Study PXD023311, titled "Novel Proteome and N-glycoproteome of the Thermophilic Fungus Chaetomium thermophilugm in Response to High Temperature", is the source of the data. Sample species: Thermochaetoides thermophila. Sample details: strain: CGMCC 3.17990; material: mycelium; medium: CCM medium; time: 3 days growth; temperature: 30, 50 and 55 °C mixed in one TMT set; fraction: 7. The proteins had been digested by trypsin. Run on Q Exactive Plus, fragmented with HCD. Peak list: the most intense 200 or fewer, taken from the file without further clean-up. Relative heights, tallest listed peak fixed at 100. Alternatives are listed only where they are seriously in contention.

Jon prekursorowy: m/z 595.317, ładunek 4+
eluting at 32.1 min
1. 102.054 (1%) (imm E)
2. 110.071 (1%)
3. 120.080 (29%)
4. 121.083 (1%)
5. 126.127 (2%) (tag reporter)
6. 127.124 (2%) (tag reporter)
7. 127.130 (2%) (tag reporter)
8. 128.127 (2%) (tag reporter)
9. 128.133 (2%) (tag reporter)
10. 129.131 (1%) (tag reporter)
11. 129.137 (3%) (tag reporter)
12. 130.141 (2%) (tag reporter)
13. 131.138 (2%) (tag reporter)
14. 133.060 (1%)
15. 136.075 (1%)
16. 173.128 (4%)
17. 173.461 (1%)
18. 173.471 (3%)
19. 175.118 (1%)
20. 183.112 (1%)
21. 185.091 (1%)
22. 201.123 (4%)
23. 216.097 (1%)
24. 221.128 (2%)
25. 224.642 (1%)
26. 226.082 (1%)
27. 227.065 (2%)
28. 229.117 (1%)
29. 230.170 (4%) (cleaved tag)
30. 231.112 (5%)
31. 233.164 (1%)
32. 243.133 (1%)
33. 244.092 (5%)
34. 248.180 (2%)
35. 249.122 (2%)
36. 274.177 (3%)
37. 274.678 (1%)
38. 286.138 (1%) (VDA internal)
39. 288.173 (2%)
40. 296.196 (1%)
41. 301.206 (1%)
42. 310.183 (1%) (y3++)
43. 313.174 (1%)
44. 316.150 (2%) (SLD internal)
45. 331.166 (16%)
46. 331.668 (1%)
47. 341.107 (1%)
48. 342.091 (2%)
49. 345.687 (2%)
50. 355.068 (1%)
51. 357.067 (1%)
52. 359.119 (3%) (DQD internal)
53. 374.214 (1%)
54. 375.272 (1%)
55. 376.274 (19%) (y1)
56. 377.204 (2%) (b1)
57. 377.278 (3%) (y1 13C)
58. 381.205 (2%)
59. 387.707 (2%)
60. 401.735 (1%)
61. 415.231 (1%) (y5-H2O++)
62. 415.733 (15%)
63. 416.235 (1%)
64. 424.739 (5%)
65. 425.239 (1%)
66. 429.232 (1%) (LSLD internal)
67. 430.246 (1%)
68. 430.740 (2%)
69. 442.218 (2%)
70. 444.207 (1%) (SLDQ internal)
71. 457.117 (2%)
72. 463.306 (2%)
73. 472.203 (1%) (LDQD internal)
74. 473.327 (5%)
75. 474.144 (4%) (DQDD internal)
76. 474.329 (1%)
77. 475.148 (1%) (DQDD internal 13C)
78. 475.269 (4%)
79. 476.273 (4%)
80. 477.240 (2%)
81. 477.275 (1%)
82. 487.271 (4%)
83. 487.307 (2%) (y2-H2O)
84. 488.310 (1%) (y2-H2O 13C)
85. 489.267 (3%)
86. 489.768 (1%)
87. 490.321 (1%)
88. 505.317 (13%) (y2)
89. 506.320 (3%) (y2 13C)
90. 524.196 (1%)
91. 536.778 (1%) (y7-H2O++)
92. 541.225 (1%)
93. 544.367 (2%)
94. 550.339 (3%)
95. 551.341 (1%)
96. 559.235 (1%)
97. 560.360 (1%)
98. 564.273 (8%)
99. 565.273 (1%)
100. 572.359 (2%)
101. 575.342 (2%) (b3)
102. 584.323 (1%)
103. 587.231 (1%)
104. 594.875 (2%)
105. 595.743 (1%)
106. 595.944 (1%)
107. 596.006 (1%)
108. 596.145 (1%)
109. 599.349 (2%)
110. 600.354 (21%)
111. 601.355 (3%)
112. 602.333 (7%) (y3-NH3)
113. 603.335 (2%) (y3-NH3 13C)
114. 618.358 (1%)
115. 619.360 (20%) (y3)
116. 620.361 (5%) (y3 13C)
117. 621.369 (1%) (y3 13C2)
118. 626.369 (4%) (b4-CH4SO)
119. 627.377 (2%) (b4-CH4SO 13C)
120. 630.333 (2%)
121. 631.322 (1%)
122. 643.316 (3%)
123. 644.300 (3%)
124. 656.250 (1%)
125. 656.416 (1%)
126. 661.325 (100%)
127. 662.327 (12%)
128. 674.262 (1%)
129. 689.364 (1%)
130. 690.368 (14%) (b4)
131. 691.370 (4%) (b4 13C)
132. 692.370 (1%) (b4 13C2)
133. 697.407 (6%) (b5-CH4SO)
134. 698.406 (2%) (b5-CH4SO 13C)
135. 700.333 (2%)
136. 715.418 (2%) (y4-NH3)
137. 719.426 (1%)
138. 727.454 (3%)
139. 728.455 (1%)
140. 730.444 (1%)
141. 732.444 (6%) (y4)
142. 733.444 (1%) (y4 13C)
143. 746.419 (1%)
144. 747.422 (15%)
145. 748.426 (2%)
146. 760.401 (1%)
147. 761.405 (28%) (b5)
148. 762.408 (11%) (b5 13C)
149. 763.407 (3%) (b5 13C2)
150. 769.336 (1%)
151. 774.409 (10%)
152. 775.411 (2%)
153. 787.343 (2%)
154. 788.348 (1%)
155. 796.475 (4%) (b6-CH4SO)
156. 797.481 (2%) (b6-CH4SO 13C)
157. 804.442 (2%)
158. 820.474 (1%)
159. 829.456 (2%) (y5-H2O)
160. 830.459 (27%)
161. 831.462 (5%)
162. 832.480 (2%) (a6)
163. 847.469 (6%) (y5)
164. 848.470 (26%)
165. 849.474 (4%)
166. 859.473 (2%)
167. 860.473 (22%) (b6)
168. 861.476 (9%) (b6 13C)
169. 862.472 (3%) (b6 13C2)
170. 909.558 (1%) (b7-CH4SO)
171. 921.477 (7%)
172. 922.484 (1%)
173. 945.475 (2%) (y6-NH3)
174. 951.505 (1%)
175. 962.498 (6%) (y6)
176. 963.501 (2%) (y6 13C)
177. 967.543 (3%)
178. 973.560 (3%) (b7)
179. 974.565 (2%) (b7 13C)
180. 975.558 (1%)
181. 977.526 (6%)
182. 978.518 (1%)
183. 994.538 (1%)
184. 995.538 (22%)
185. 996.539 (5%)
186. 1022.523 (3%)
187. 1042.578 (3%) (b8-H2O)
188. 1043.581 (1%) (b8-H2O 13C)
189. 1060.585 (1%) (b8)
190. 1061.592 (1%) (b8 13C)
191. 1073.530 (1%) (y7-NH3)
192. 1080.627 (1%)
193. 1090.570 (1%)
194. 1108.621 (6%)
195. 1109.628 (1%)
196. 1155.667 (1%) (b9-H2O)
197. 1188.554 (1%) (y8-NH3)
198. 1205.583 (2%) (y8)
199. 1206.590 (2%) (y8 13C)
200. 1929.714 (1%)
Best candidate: [+229.1629]-M[+15.9949]VVDAVLSLDQDDLNEK[+229.1629] (very high, 99%)
PTMs: a TMT 6/10/11-plex tag on the N-terminus, oxidation on M1 and a TMT 6/10/11-plex tag on K17; Formula: C96[13C]8H174N22[15N]2O36S; Monoisotopic mass: 2377.2452 Da; Matched intensity: 35%; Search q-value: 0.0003; Protein match: T-complex protein 1 subunit eta (CTHT_0018870, G0S2X8); Location: 200-216